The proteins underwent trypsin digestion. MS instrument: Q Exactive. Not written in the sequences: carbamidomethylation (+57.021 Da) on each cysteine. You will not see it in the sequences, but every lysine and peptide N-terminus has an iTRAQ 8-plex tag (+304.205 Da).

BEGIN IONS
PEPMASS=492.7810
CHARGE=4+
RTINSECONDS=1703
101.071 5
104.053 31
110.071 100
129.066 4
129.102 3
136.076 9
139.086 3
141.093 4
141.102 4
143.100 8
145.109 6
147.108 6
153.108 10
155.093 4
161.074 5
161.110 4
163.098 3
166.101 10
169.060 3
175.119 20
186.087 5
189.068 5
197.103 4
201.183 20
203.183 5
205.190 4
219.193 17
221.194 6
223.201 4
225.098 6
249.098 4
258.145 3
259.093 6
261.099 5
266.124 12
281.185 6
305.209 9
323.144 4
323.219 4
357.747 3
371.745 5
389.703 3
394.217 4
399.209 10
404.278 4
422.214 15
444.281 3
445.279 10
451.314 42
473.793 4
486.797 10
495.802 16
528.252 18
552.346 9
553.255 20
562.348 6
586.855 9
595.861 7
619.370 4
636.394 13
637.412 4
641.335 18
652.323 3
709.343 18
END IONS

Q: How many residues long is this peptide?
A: 14 amino acid residues.

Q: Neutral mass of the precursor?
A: 1967.095 Da. Working: subtract the proton mass 1.00728 from the m/z, then multiply by 4.

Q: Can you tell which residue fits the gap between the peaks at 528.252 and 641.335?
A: The peaks are 113.083 apart, matching leucine or isoleucine (L/I) with residue mass 113.084.

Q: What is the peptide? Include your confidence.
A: RLPAFTLSHLESHR
Estimated probability: 99%

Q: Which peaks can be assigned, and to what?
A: 110.07 = Imm-H | 175.12 = y(1) | 528.25 = y(4) | 641.34 = y(5) | 495.80 = b(6)^2 | 399.21 = y(3) | 486.80 = b(6)-H2O^2 | 445.28 = b(5)^2 | 586.86 = b(8)-H2O^2 | 305.21 = intact tag | 552.35 = b(7)^2 | 595.86 = b(8)^2 | 371.75 = b(4)^2 | 389.70 = y(6)^2